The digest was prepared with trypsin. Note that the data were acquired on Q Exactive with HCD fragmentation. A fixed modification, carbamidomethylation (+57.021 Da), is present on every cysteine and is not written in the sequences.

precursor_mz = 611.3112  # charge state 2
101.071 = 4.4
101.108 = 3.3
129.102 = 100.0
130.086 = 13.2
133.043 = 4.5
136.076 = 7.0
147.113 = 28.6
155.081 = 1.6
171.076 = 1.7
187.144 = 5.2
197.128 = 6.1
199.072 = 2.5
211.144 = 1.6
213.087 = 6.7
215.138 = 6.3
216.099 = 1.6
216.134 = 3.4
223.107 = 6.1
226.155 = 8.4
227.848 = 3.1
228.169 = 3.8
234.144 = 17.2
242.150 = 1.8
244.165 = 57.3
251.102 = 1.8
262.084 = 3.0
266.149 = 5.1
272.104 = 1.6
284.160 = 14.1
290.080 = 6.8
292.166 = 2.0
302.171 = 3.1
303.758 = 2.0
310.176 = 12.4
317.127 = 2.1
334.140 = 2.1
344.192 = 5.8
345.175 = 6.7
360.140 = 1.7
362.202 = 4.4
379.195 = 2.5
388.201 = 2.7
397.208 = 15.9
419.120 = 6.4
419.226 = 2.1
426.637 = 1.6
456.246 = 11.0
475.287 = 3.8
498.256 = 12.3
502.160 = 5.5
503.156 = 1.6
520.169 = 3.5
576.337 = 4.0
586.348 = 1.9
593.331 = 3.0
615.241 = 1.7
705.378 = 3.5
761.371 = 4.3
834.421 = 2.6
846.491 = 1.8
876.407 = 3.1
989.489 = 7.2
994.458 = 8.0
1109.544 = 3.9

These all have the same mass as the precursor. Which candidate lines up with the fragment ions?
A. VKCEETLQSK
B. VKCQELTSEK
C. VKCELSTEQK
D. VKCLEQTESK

VKCEETLQSK, option A.

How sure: 99%
Peak annotations:
ion	m/z
y1-H2O	129.102
y1	147.113
y2	234.144
y1-NH3	130.086
y8	994.458
y3-NH3	345.175
internal CEE	419.120
y3-H2O	344.192
C(cam) immonium	133.043
y3	362.202
Q immonium	101.071
y5	576.337
b2	228.169
y4	475.287
internal CEET	520.169
y6	705.378
y2-H2O	216.134
K immonium	101.108
b3	388.201
y7	834.421
internal EET	360.140
b2-NH3	211.144